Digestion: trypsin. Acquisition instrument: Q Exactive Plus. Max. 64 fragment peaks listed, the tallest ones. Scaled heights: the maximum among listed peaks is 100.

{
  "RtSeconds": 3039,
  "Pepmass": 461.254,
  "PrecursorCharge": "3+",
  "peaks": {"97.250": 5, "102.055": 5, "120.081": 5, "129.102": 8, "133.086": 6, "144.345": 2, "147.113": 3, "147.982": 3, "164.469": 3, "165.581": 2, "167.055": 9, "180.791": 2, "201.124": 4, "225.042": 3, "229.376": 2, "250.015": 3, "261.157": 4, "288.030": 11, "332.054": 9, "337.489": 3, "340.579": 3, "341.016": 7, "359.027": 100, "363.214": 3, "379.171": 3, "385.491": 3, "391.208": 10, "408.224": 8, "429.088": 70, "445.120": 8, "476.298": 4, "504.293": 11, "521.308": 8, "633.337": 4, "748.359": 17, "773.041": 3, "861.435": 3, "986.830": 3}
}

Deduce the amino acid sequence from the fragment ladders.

Precursor record: m/z 461.254 | charge 3+ | neutral mass 1380.740 Da.

y ions read from the C-terminal end; the starting point is water plus a proton (19.018):
y1 147.113: +128.095 = K
y2 261.157: +114.044 = N
y3 408.224: +147.067 = F
y4 521.308: +113.084 = L/I
Subtracting the last y ion from MH+: 860.44 = a gap (residues unknown)

Beginning at a proton (1.007), read the b ions from the N-terminus:
b? 391.208: +390.201 = a gap (residues unknown)
b? 504.293: +113.085 = L/I
b? 633.337: +129.044 = E
b? 748.359: +115.022 = D

Given the precursor mass, the b ion at 748.359 and the y ion at 521.308 break bonds that are 113.09 apart: L/I

Partial sequence: [390.201 Da]LEDLLFNK. Read L as L or I.

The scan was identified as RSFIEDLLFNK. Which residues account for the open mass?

RSF weighs 390.202, for the gap of 390.201.
Its calculated mass is 1380.740 Da, and the precursor gives 1380.740.

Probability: 99%
Annotated peaks:
- 147.113: y1+
- 261.157: y2+
- 408.224: y3+
- 521.308: y4+
- 391.208: b3+
- 504.293: b4+
- 633.337: b5+
- 748.359: b6+
- 129.102: y1-H2O+
- 363.214: a3+
- 476.298: a4+
- 102.055: Imm-E
- 120.081: Imm-F